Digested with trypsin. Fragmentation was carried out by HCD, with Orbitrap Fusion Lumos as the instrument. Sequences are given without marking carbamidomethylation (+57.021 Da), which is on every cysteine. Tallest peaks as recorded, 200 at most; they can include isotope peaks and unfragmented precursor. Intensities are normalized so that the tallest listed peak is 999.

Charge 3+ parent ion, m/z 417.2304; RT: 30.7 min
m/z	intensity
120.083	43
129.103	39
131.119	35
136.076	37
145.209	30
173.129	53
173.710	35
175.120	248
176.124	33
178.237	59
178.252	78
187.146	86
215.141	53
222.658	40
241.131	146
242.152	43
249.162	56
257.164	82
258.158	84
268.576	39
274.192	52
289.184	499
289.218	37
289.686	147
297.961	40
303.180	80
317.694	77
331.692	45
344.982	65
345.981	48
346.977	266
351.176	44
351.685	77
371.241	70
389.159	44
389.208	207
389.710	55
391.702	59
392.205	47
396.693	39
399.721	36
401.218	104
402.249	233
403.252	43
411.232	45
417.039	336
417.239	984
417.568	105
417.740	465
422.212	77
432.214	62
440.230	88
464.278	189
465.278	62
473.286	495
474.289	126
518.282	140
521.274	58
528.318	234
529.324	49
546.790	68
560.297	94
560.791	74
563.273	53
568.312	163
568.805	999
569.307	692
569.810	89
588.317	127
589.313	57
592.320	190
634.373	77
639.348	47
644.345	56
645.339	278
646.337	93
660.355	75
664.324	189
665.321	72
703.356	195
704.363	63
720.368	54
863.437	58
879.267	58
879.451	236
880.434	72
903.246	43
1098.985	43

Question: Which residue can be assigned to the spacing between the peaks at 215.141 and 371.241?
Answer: The gap equals 156.100 and corresponds to arginine (R), which has a residue mass of 156.101.

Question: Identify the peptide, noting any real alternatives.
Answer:
* ITRPHGN(deam)AGAVR (0.99)

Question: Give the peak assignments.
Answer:
175.120	y1
274.192	y2
402.249	y4
473.286	y5
588.317	y6
645.339	y7
391.702	y8++
879.451	y9
440.230	y9++
518.282	y10++
568.805	y11++
215.141	b2
371.241	b3
303.180	b5++
331.692	b6++
389.208	b7++
257.164	y2-NH3
560.297	y11-NH3++
187.146	a2
411.232	p-H2O+++
258.158	int. TR
176.124	y1 isotope
389.710	b7++ isotope
392.205	y8++ isotope
403.252	y4 isotope
474.289	y5 isotope
569.307	y11++ isotope
569.810	y11++ 2nd isotope
646.337	y7 isotope